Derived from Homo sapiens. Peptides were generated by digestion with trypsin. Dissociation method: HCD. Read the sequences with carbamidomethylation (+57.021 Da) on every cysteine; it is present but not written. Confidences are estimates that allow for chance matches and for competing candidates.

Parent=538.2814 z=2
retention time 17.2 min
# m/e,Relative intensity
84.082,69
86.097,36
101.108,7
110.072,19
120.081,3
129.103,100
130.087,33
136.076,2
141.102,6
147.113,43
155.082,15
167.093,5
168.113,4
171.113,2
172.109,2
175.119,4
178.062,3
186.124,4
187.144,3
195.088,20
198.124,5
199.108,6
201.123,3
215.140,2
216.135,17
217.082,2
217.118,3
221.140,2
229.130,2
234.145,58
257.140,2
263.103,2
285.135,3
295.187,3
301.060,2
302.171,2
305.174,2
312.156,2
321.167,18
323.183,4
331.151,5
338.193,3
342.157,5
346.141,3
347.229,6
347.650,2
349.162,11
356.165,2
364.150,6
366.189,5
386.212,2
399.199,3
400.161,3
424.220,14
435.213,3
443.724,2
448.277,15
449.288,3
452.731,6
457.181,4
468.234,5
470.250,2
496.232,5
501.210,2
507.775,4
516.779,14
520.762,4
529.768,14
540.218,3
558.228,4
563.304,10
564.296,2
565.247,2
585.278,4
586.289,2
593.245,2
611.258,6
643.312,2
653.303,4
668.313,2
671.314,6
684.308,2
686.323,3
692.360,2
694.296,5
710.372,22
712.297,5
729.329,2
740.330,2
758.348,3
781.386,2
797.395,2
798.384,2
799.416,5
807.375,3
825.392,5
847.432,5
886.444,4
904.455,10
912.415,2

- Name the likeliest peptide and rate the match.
  (carb)-KGHFDTLSK - 99%

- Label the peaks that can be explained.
    129.103 y1-H2O
  84.082 imm K-NH3
  234.145 y2
  147.113 y1
  86.097 imm L/I
  130.087 y1-NH3
  710.372 y6
  195.088 internal-GH
  110.072 imm H
  216.135 y2-H2O
  448.277 y4
  529.768 precursor-NH3++
  424.220 y7++
  349.162 b3-NH3
  904.455 y8
  563.304 y5
  101.108 imm K
  611.258 b5-NH3
  347.229 y3
  452.731 y8++
  364.150 internal-FDT
  167.093 internal-GH-CO
  825.392 b7-NH3
  366.189 b3
  342.157 internal-GHF
  847.432 y7
  496.232 b4-NH3
  886.444 y8-H2O
  457.181 internal-GHFD
  285.135 internal-HF
  346.141 internal-FDT-H2O
  187.144 internal-TL-CO
  400.161 internal-HFD
  201.123 internal-LS
  120.081 imm F
  217.118 y2-NH3
  338.193 a3
  263.103 internal-FD
  215.140 internal-TL
  692.360 y6-H2O
  443.724 y8-H2O++
  302.171 internal-TLS
  501.210 internal-HFDT
  912.415 b8-NH3
  729.329 b6
  356.165 b6-H2O++
  217.082 internal-DT
  172.109 b1
  257.140 internal-HF-CO
  229.130 b2

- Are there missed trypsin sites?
  1; cleavage was missed after K1.

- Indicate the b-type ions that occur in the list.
  b1, b2, b3 and b6.

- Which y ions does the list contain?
  y1, y2, y3, y4, y5, y6, y7 and y8.